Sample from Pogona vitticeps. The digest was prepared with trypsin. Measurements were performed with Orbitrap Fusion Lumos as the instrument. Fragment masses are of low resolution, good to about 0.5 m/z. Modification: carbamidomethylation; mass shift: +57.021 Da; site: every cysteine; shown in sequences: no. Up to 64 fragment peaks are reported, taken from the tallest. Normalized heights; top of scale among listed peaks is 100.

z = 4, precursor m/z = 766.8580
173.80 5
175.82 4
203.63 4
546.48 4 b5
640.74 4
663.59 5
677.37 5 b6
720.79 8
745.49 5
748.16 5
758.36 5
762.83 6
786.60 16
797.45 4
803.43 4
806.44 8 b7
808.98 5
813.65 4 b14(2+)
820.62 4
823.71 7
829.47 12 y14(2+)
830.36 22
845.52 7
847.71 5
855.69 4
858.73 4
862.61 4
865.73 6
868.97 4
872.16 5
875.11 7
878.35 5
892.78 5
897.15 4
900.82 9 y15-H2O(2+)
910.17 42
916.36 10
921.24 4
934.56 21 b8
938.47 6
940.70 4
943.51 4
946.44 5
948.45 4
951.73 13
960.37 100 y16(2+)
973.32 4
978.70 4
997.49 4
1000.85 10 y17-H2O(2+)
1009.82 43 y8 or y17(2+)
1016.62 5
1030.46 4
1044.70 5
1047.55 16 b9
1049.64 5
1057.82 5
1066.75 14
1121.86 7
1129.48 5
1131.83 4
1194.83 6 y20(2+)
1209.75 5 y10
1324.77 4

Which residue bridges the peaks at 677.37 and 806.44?
The gap equals 129.07 and corresponds to glutamate (E), which has a residue mass of 129.04.

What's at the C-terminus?
Lysine, symbol K.

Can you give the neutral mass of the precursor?
Take the m/z, subtract 1.00728, multiply what remains by 4, and you get 3063.403 Da.

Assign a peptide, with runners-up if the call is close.
MAVDEMEQLVTCSMDDTVRYTSLNKK - firm, 99%

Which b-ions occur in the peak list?
b5, b6, b7, b8, b9 and b14.

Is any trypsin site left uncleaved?
The enzyme failed to cut after R19 and K25, giving a count of 2.